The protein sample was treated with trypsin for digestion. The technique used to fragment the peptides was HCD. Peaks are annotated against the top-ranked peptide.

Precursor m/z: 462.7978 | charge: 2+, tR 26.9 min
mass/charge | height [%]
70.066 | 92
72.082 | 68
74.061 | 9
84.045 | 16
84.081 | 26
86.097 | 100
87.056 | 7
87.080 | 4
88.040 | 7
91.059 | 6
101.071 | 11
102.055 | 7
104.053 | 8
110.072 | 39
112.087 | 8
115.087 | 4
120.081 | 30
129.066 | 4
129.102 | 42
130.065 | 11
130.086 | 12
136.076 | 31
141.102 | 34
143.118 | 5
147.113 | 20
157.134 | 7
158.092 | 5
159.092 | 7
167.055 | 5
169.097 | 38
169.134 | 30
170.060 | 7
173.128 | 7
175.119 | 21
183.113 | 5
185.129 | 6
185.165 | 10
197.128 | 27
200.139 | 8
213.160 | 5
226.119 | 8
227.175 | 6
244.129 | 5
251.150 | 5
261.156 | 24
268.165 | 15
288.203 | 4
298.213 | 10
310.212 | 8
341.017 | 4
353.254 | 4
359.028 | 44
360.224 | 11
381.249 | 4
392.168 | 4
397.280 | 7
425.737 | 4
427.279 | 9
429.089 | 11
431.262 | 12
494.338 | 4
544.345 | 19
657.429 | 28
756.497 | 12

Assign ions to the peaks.
147.113: y1 | 261.156: y2 | 360.224: y3 | 431.262: y4 | 544.345: y5 | 657.429: y6 | 756.497: y7 | 427.279: y8++ | 169.097: b2 | 268.165: b3 | 381.249: b4 | 494.338: b5 | 129.102: y1-H2O | 130.086: y1-NH3 | 244.129: y2-NH3 | 141.102: a2 | 353.254: a4 | 157.134: internal-LA-CO | 169.134: internal-PV-CO | 185.129: internal-LA | 185.165: internal-VI-CO | 197.128: internal-PV | 213.160: internal-VI | 227.175: internal-IL | 298.213: internal-ILA | 310.212: internal-PVI | 397.280: internal-VILA | 70.066: P immonium | 72.082: V immonium | 84.081: K-NH3 immonium | 86.097: L/I immonium | 87.056: N immonium

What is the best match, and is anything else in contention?
1. APVILAVNK (very strong, 99%)

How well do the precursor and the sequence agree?
Computed m/z 462.7975, giving +0.7 ppm error.

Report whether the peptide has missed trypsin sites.
No missed sites.